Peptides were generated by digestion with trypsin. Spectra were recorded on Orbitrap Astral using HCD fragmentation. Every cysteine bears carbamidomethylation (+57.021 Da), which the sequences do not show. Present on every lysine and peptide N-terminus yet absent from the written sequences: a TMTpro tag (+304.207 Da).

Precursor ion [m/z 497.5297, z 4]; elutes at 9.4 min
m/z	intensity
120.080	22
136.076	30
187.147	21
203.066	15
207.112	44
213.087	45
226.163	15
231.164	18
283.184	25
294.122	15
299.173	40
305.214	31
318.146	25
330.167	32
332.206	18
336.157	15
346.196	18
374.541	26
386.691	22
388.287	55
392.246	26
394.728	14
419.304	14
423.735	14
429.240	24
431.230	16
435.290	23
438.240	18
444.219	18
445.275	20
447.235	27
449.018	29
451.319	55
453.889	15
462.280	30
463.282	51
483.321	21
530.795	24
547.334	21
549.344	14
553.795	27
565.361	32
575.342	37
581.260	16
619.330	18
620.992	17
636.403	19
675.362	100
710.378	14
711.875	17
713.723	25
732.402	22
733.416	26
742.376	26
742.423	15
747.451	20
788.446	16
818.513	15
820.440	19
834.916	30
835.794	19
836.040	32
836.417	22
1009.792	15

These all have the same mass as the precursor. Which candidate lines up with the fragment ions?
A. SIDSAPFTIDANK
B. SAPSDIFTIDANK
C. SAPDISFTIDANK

SAPDISFTIDANK, labeled C. b and y ions that find a matching peak: 6 for A, 7 for B and 9 for C.

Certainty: almost certain
Labelled peaks:
m/z 675.362: b4
m/z 451.319: y1
m/z 463.282: b2
m/z 330.167: TID internal
m/z 565.361: y2
m/z 305.214: tag ion
m/z 733.416: y4-H2O
m/z 392.246: b1
m/z 283.184: y2++
m/z 318.146: SFT-H2O internal
m/z 435.290: a2
m/z 120.080: Imm-F
m/z 445.275: b2-H2O
m/z 636.403: y3
m/z 788.446: b5
m/z 226.163: y1++
m/z 336.157: SFT internal